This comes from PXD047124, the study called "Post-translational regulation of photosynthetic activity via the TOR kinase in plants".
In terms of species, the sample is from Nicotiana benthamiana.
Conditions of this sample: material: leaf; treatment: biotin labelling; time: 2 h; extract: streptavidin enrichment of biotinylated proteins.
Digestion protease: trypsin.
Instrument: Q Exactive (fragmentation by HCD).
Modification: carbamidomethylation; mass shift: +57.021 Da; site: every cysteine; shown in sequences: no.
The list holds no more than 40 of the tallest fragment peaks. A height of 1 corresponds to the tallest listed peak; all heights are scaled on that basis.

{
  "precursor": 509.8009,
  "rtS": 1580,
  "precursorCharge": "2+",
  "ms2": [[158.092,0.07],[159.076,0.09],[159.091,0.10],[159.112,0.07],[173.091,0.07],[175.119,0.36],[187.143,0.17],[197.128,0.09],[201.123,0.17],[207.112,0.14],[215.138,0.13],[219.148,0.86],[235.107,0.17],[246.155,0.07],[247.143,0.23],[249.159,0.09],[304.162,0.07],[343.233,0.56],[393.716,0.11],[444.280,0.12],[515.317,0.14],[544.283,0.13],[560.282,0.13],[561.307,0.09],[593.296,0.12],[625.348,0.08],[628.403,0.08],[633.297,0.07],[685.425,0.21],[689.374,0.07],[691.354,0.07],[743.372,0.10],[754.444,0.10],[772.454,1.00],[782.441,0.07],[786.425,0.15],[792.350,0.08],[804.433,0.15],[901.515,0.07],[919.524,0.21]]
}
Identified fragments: 772.454 y8; 219.148 a2; 343.233 y3; 247.143 b2; 685.425 y7; 919.524 y9; 235.107 internal-FS; 515.317 y5; 207.112 internal-FS-CO; 444.280 y4; 754.444 y8-H2O; 197.128 internal-PV; 249.159 y5-H2O 2+; 628.403 y6; 173.091 internal-AT; 901.515 y9-H2O
Proposed sequence: VFSGLATPVK
Reliability: 0.99
Mods: none
Molecular formula: C48H79N11O13
Precursor error: +1.3 ppm
Matched intensity: 60%
Backbone bonds with an ion: 7 of 9
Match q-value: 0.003
Precursor neutral mass: 1017.587 Da